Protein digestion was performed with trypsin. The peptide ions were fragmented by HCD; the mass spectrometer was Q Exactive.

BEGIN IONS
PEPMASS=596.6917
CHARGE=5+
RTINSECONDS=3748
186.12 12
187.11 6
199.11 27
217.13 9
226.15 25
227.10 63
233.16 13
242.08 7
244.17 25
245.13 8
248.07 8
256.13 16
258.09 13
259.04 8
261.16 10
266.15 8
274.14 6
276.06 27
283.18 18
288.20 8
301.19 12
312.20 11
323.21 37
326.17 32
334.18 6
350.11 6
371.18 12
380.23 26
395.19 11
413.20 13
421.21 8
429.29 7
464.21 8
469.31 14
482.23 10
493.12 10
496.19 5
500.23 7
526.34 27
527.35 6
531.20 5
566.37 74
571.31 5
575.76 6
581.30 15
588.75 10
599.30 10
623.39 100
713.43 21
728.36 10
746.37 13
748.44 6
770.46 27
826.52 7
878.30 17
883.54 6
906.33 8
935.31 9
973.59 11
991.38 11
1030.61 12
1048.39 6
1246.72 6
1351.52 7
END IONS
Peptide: unidentified
Measured neutral mass: 2978.422 Da